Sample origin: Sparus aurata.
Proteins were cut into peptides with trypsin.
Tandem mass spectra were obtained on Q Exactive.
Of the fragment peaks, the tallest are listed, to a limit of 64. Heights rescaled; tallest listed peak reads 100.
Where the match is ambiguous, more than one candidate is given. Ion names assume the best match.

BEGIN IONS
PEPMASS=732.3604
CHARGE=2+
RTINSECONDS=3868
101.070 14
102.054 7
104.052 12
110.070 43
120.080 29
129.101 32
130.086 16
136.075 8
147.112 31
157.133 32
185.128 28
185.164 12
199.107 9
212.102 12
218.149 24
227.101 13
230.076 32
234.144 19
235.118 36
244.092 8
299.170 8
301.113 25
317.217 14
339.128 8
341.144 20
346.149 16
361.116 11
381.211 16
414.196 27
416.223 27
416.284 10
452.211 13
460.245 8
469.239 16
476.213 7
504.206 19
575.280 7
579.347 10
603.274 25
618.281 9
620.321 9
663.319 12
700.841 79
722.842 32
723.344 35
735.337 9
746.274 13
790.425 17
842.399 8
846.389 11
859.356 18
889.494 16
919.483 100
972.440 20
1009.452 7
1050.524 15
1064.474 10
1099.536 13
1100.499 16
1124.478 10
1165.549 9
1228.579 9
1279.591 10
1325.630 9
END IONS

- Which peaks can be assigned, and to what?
  147.112 -> y1 +K | 218.149 -> y2 +A | 317.217 -> y3 +V | 416.284 -> y4 +V | 579.347 -> y5 +Y | 919.483 -> y8 +PNE | 460.245 -> y8^2 | 1050.524 -> y9 +M | 1165.549 -> y10 +D | 1279.591 -> y11 +N | 185.128 -> b2 +LA | 299.170 -> b3 +N | 414.196 -> b4 +D | 129.101 -> y1-H2O | 130.086 -> y1-NH3 | 157.133 -> a2 | 301.113 -> int AND | 341.144 -> int PNE | 361.116 -> int NDM | 504.206 -> int PNEY | 603.274 -> int PNEYV | 102.054 -> immonium E | 104.052 -> immonium M | 136.075 -> immonium Y

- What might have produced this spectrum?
  LANDMPNEYVVAK
Chance of being right: 99%

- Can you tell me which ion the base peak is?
  m/z 919.483 is y8: the last 8 residues (PNEYVVAK), charge 1+.

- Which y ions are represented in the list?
  y1, y2, y3, y4, y5, y8, y9, y10 and y11.

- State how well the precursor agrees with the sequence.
  The calculated m/z equals 732.3636; accordingly, the error equals -4.3 ppm.

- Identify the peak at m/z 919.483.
  Assignment for m/z 919.483: y8, i.e. the last 8 residues (PNEYVVAK), charge 1+.